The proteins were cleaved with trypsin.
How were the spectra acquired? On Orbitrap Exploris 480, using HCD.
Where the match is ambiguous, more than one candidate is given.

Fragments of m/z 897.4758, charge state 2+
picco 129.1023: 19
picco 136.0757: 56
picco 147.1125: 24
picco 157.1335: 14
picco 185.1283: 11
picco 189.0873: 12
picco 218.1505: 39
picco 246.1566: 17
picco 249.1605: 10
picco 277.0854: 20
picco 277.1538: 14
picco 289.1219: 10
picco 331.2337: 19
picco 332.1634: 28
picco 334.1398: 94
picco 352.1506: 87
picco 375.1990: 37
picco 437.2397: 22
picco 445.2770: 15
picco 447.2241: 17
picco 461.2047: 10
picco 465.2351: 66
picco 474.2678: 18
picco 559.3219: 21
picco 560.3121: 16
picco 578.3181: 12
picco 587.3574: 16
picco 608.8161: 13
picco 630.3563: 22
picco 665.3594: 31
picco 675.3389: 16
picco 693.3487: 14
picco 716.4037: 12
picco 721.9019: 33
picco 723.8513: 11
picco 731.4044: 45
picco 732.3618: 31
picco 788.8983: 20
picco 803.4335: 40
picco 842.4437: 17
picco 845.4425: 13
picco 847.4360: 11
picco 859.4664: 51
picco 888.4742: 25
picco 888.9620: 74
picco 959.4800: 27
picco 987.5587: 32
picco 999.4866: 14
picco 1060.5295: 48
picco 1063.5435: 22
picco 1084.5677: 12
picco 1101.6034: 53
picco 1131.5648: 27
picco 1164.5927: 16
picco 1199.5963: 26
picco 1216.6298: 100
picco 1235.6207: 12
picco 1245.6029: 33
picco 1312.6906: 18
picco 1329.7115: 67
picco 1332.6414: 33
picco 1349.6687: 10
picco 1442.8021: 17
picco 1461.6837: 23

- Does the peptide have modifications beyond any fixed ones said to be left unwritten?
  No modification to report.

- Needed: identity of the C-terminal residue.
  Lysine, i.e. K.

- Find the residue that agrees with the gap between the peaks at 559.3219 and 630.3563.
  They sit 71.0344 apart, and that matches alanine (A) (residue mass 71.0371).

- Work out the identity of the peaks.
  y(1)+: 147.1125
y(2)+: 218.1505
y(3)+: 331.2337
y(4)+: 445.2770
y(5)+: 559.3219
y(6)+: 630.3563
y(7)+: 731.4044
y(8)+: 859.4664
y(9)+: 987.5587
y(10)+: 1101.6034
y(11)+: 1216.6298
y(11)++: 608.8161
y(12)+: 1329.7115
y(12)++: 665.3594
y(13)+: 1442.8021
y(13)++: 721.9019
y(14)++: 803.4335
b(2)+: 189.0873
b(3)+: 352.1506
b(4)+: 465.2351
b(5)+: 578.3181
b(6)+: 693.3487
b(9)+: 1063.5435
b(10)+: 1164.5927
b(11)+: 1235.6207
b(12)+: 1349.6687
b(12)++: 675.3389
b(13)++: 732.3618
b(14)++: 788.8983
y(1)-H2O+: 129.1023
y(8)-NH3+: 842.4437
y(10)-NH3+: 1084.5677
y(11)-NH3+: 1199.5963
y(12)-NH3+: 1312.6906
b(3)-H2O+: 334.1398
b(4)-H2O+: 447.2241
b(5)-H2O+: 560.3121
b(12)-NH3+: 1332.6414
b(13)-NH3++: 723.8513
a(4)+: 437.2397
parent-H2O++: 888.4742
parent-NH3++: 888.9620
int. LA-CO: 157.1335
int. LA: 185.1283
int. YL-CO: 249.1605
int. YL: 277.1538
Imm-Y: 136.0757

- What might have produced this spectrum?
  1. TSYLLDNKQTANNLAK (confidence 99%)

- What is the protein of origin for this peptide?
  Phosphoribosylformylglycinamidine synthase (purL, F0RIM6, Cellulophaga lytica), residues 937 to 952.

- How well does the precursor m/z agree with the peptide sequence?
  The deviation from the calculated m/z of 897.4732 is +2.9 ppm.